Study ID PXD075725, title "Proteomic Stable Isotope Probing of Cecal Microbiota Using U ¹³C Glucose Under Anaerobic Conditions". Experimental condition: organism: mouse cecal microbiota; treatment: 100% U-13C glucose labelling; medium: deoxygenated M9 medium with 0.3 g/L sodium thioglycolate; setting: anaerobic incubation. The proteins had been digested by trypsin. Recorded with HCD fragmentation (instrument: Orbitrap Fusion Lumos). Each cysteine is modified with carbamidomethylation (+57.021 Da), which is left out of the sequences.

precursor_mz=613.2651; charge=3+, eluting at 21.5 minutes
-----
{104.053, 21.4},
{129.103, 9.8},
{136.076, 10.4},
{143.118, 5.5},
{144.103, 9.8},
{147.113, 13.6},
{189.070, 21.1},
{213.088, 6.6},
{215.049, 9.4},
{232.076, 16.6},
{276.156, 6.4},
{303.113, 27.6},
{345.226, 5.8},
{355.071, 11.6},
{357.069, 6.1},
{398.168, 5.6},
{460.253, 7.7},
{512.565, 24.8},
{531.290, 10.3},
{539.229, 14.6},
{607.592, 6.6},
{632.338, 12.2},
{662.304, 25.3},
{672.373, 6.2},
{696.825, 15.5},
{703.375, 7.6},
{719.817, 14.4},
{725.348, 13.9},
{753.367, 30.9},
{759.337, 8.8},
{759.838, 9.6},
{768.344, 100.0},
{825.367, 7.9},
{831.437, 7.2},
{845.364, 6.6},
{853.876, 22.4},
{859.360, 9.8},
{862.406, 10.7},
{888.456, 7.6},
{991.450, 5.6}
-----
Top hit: MGNPDGQFEHGASAYEK, very strong, 99%
Modifications: none
Molecular formula: C78H112N22O28S
Mass error: -0.1 ppm
Bond coverage: 10 of 16
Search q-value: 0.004
Measured neutral mass: 1836.773 Da
Marked peaks: 147.11 y(1), 276.16 y(2), 725.35 y(7), 862.41 y(8), 991.45 y(9), 662.30 y(12)++, 719.82 y(13)++, 768.34 y(14)++, 512.57 y(14)+++, 825.37 y(15)++, 853.88 y(16)++, 189.07 b(2), 303.11 b(3), 129.10 y(1)-H2O, 759.34 y(14)-H2O++, 607.59 parent-NH3+++, 213.09 int PD, 398.17 int PDGQ, 104.05 Imm-M, 136.08 Imm-Y, 759.84 y(14)-H2O++ M+1